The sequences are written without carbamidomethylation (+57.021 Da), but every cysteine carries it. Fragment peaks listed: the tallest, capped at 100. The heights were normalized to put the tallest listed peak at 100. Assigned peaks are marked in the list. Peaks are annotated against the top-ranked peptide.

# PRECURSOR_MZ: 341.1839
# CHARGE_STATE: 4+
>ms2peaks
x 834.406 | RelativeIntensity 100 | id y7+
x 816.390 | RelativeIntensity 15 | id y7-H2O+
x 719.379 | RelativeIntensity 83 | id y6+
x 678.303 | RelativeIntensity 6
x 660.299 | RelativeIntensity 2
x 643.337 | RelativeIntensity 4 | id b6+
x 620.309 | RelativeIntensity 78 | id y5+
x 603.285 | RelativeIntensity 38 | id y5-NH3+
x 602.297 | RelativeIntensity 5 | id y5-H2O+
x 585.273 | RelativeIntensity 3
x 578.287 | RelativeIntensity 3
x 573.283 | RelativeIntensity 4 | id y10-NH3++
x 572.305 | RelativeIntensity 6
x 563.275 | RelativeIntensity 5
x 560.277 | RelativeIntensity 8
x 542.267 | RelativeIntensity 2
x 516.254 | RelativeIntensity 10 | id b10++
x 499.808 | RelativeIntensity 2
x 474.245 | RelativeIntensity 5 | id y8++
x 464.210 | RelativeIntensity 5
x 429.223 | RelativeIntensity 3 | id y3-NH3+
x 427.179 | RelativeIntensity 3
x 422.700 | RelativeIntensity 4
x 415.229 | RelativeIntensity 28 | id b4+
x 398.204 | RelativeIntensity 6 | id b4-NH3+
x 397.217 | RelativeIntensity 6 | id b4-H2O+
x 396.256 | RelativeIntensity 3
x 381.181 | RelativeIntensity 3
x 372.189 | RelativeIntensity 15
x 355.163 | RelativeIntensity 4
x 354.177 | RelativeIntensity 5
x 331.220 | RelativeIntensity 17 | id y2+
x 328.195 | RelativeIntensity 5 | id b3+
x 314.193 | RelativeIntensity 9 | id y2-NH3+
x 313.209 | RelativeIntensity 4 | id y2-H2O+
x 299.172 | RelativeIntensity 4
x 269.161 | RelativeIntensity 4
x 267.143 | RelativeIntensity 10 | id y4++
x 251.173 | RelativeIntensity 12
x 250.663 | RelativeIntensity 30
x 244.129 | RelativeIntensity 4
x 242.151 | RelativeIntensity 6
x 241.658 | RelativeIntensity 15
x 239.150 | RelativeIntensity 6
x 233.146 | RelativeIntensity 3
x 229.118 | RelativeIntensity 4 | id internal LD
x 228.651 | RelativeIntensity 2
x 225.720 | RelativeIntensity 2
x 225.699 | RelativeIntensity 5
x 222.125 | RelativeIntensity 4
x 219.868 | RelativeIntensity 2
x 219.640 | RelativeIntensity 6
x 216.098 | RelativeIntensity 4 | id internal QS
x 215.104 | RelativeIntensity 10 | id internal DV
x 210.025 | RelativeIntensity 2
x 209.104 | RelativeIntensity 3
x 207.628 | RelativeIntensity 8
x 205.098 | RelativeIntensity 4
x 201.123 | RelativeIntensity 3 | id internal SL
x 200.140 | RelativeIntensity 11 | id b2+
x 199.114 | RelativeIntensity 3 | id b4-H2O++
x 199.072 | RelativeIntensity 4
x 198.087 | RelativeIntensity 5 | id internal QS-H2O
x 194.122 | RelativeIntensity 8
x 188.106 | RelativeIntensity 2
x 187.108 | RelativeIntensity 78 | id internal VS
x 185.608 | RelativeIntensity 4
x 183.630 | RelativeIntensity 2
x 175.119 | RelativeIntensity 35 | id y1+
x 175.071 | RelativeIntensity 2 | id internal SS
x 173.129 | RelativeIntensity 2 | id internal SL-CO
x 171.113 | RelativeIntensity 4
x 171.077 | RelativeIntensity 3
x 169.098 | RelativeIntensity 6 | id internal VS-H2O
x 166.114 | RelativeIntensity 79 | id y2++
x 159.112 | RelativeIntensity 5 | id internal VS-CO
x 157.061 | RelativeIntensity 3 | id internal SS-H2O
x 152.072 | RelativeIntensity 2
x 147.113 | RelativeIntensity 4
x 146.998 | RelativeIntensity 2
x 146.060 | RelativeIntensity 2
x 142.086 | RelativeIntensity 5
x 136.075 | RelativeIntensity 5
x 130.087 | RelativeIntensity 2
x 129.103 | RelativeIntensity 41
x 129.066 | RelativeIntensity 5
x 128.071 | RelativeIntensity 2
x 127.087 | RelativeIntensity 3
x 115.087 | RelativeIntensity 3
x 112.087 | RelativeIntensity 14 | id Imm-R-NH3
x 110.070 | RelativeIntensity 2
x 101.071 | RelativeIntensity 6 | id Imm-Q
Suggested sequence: AKQSLDVSSDRR
Est. probability: 99%
Alternative assignments: none found
Molecular formula: C54H96N20O21; Monoisotopic mass: 1360.7059 Da; Matched intensity: 70%; Backbone bonds with an ion: 9 of 11; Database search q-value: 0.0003; Precursor neutral mass: 1360.706 Da

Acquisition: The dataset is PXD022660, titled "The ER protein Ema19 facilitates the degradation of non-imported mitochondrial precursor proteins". Species in the dataset: Chlamydomonas reinhardtii and Saccharomyces cerevisiae. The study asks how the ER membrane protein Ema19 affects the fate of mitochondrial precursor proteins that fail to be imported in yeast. The sample: material: cell lysate; medium: full medium with 2% glucose; extract: GFP-Trap co-immunoprecipitation, on-bead tryptic digest. Digestion: trypsin. For these measurements the instrument was Q Exactive HF. Fragments with a clear isotope pattern were recalculated as singly charged ions.